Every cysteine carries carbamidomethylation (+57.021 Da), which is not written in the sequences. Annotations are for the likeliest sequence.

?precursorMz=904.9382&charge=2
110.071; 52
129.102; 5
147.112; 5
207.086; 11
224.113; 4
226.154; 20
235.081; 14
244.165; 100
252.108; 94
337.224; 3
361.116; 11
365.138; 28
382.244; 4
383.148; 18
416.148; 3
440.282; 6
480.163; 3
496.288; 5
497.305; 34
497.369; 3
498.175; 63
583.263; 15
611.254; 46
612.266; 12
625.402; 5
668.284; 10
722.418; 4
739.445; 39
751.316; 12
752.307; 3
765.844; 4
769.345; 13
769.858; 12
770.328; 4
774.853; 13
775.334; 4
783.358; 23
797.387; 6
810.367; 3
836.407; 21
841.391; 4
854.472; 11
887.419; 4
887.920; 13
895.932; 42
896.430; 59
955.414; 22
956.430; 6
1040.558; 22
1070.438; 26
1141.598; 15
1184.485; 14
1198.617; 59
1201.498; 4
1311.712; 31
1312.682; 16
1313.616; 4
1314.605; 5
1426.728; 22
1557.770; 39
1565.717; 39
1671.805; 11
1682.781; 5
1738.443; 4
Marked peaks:
110.071 → imm H
129.102 → y1-H2O
147.112 → y1
224.113 → a2
226.154 → y2-H2O
235.081 → b2-NH3
244.165 → y2
252.108 → b2
361.116 → internal NMD
365.138 → b3-H2O
382.244 → internal KGPV
383.148 → b3
440.282 → y4
480.163 → b4-H2O
497.305 → y5
498.175 → b4
583.263 → a5
611.254 → b5
625.402 → y6
668.284 → b6
722.418 → y7-NH3
739.445 → y7
751.316 → b7-H2O
752.307 → b7-NH3
774.853 → b14-NH3++
783.358 → b14++
836.407 → y15++
854.472 → y8
895.932 → parent-H2O++
896.430 → parent-NH3++
955.414 → b8
1040.558 → y9
1070.438 → b9
1141.598 → y10
1184.485 → b10
1198.617 → y11
1311.712 → y12
1426.728 → y13
1557.770 → y14
1565.717 → b14
1671.805 → y15
Putative peptide: HNMDIGTWDNKGPVPK - 0.99
Mods: none
Elemental formula: C79H121N23O24S
Monoisotopic mass: 1807.8676 Da
Error: -3.2 ppm
Bond coverage: 14 of 15
Species: Homo sapiens
Observed mass: 1807.862 Da
Order not shown by the fragments: P13-V14

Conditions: Species of origin: Homo sapiens. Enzyme used for proteolysis: trypsin. Fragment ions were generated by HCD.